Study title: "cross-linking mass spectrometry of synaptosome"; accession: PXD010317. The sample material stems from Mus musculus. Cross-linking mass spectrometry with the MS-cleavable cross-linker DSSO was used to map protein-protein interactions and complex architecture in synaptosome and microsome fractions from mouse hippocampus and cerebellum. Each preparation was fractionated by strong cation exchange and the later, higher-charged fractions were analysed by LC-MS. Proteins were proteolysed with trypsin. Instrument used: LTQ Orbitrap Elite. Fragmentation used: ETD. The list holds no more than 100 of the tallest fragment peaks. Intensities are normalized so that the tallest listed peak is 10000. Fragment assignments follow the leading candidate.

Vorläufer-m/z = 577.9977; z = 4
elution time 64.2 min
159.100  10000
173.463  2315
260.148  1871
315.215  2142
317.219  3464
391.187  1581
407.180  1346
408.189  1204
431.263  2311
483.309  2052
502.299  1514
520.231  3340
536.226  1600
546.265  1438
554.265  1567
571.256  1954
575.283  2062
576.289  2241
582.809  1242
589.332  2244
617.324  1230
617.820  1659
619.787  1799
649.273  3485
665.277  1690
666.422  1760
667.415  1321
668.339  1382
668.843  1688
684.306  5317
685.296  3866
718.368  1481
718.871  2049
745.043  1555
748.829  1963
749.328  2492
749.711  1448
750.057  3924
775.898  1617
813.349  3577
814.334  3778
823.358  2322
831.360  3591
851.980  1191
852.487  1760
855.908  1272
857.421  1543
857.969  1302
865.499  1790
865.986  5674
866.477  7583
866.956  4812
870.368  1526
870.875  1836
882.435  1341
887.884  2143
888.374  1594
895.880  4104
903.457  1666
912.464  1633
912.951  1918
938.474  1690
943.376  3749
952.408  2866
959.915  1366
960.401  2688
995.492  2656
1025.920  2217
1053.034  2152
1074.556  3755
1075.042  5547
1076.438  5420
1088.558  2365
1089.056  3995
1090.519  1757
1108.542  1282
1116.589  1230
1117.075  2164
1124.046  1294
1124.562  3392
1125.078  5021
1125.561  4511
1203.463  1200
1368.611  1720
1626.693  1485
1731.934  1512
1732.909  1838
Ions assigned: 159.100 -> z1 +R, 260.148 -> z2 +T, 391.187 -> z3 +M, 520.231 -> z4 +E, 649.273 -> z5 +E, 546.265 -> z9++, 619.787 -> z10++ +M(ox), 684.306 -> z11++ +E, 748.829 -> z12++ +E, 813.349 -> z13++ +E, 870.368 -> z14++ +N, 408.189 -> c3 +DFQ, 571.256 -> c4 +Y, 685.296 -> c5 +N, 814.334 -> c6 +E, 943.376 -> c7 +E, 831.360 -> c13++, 895.880 -> c14++ +E, 960.401 -> c15++ +E, 1025.920 -> c16++ +M, 1076.438 -> c17++ +T, 1368.611 -> z11+H, 1626.693 -> z13+H, 407.180 -> c3-H, 749.328 -> z12++ isotope, 870.875 -> z14++ isotope
Interpretation: DFQYNEEEM(ox)KADKEEMTR [medium, 70%] or DFQYNEEEMKADKEEM(ox)TR [very low, 30%]
From protein: V-type proton ATPase subunit C 1 (Atp6v1c1, Q9Z1G3)
Location: 250-267
Observed mass: 2307.962 Da